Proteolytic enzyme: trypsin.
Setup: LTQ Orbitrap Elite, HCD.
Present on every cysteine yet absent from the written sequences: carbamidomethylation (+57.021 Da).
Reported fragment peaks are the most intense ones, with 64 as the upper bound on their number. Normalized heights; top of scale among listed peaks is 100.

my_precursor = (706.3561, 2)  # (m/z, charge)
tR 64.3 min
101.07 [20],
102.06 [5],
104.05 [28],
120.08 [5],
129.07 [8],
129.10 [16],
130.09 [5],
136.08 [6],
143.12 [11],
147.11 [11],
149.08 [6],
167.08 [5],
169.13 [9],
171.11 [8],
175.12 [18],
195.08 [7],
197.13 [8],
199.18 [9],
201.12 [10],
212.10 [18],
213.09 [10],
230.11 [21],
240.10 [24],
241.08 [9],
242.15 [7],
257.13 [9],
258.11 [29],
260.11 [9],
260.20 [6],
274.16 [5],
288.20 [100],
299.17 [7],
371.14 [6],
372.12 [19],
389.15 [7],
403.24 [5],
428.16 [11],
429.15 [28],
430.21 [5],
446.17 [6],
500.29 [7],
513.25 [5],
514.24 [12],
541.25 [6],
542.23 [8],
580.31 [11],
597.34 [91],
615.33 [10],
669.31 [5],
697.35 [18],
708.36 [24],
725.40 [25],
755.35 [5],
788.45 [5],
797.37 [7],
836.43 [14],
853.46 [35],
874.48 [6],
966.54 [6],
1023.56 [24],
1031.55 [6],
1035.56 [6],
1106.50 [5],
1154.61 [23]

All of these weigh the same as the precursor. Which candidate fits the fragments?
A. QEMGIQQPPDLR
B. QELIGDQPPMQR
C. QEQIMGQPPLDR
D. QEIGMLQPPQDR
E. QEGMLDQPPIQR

A
How many b and y ions match? 13 for A, 3 for B, 7 for C, 4 for D and 6 for E.

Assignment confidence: confident
Peak annotations: 101.07 is a1, 102.06 is immonium E, 104.05 is immonium M, 143.12 is internal GI-CO, 171.11 is internal GI, 175.12 is y1, 213.09 is internal PD, 230.11 is a2, 240.10 is b2-H2O, 241.08 is b2-NH3, 242.15 is internal IQ, 257.13 is internal QQ, 258.11 is b2, 288.20 is y2, 299.17 is internal GIQ, 371.14 is b3-H2O, 372.12 is b3-NH3, 389.15 is b3, 403.24 is y3, 428.16 is b4-H2O, 429.15 is b4-NH3, 430.21 is internal MGIQ, 446.17 is b4, 500.29 is y4, 541.25 is b5-H2O, 542.23 is b5-NH3, 580.31 is y5-NH3, 597.34 is y5, 669.31 is b6-H2O, 697.35 is precursor-H2O++, 725.40 is y6, 797.37 is b7-H2O, 836.43 is y7-NH3, 853.46 is y7, 966.54 is y8, 1023.56 is y9, 1106.50 is b10-H2O, 1154.61 is y10